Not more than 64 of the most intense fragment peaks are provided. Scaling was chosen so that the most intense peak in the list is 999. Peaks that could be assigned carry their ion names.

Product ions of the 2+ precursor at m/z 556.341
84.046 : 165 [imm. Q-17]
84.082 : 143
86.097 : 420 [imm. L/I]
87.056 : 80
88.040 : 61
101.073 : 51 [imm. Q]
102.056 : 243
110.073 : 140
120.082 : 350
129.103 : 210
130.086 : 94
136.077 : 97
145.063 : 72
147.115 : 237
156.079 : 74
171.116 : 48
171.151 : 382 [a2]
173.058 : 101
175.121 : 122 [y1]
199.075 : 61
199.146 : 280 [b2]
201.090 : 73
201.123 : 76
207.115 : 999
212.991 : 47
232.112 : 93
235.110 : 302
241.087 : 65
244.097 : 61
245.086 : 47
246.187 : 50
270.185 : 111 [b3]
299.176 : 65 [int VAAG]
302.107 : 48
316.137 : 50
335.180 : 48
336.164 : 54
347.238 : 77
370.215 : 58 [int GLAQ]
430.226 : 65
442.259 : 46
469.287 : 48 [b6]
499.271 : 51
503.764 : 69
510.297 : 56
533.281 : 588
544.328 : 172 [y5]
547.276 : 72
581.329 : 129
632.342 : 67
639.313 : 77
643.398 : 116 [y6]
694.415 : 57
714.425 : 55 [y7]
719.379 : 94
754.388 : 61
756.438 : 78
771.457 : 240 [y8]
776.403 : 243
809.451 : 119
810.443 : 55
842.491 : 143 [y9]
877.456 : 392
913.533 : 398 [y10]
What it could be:
- VVAAGAVGLAQR | 99%
Modifications: none; Calculated mass: 1110.6509 Da; Bonds covered: 7 of 11; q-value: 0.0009; Protein: Medium-chain specific acyl-CoA dehydrogenase, mitochondrial (ACADM, P11310); Observed mass: 1110.667 Da; Peptide ends: one end was not made by the enzyme; Residues whose order the peaks leave open: G8-Q11

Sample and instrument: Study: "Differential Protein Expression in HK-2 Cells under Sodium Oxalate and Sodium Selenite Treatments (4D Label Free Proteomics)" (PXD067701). Species of origin: Homo sapiens. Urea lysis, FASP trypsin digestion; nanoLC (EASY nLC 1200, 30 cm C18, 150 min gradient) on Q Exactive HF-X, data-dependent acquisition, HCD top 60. Sample conditions: strain: HK-2; material: cells. The sample was digested using trypsin. Precursor fragmentation: HCD.